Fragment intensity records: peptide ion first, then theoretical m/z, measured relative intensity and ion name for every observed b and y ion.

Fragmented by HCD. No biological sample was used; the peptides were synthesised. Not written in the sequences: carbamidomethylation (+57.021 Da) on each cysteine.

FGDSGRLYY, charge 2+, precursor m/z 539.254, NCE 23
182.081,100 y1
205.097,56 b2
320.124,36 b3
345.145,32 y2
379.695,1 y6^2+
407.156,12 b4
437.209,7 y7^2+
448.717,55 b8^2+
458.229,3 y3
464.178,1 b5
465.719,3 y8^2+
614.330,3 y4
620.279,9 b6
671.351,27 y5
733.363,30 b7
758.383,38 y6
873.410,57 y7
896.426,53 b8
930.432,62 y8

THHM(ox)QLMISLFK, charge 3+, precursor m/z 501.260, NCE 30
147.113,78 y1
239.114,20 b2
294.181,54 y2
326.137,72 b5^2+
376.173,35 b3
382.679,53 b6^2+
407.265,20 y3
448.199,34 b7^2+
494.297,81 y4
504.741,11 b8^2+
523.208,10 b4
607.381,83 y5
632.333,20 y10^2+
651.267,29 b5
738.422,100 y6
764.351,24 b6
851.506,31 y7
895.391,11 b7

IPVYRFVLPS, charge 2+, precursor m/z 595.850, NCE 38
203.103,100 y2
211.144,8 b2
310.213,1 b3
315.192,1 b5^2+
316.187,5 y3
388.726,2 b6^2+
438.261,5 b7^2+
473.276,1 b4
539.308,1 y9^2+
629.377,4 b5
718.425,2 y6
776.445,5 b6
875.514,41 b7
881.488,11 y7
980.556,13 y8
988.598,12 b8
1077.609,15 y9